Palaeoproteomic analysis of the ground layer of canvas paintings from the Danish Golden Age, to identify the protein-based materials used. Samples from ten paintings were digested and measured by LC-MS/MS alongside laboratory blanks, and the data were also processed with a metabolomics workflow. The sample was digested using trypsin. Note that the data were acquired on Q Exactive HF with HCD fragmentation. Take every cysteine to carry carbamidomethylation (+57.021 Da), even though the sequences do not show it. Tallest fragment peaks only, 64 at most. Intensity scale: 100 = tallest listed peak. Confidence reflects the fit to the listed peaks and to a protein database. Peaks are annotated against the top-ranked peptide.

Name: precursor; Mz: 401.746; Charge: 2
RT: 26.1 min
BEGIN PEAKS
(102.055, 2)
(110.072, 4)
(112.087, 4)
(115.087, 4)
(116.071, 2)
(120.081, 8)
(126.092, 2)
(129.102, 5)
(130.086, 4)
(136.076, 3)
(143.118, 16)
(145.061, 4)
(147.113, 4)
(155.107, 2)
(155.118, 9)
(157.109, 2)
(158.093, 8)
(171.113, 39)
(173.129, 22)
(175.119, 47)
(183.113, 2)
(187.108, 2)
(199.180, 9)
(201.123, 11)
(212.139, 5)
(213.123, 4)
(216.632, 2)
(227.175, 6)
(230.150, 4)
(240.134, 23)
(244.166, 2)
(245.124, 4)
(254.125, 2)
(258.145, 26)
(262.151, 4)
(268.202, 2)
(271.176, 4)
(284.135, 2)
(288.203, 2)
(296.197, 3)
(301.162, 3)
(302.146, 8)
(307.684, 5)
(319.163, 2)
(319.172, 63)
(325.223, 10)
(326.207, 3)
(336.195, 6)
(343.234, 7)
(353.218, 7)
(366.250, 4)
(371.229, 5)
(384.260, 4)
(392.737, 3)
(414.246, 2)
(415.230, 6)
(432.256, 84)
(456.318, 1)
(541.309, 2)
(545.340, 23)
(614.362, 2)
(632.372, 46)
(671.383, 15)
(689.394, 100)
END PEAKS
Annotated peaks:
175.119,y1
262.151,y2
319.172,y3
432.256,y4
216.632,y4²⁺
545.340,y5
632.372,y6
689.394,y7
171.113,b2
258.145,b3
371.229,b4
157.109,y1-H2O
158.093,y1-NH3
245.124,y2-NH3
301.162,y3-H2O
302.146,y3-NH3
414.246,y4-H2O
415.230,y4-NH3
614.362,y6-H2O
307.684,y6-H2O²⁺
671.383,y7-H2O
336.195,y7-H2O²⁺
240.134,b3-H2O
353.218,b4-H2O
143.118,a2
230.150,a3
343.234,a4
392.737,precursor-H2O²⁺
145.061,GS internal
173.129,SL-CO internal
183.113,SL-H2O internal
199.180,LL-CO internal
201.123,SL internal
227.175,LL internal
112.087,imm R-NH3
Proposed sequence: LGSLLGSR [confident]
Mods: none; Calculated mass: 801.4709 Da; Backbone bonds with an ion: 7 of 7; Measured neutral mass: 801.477 Da; Order taken from the database: none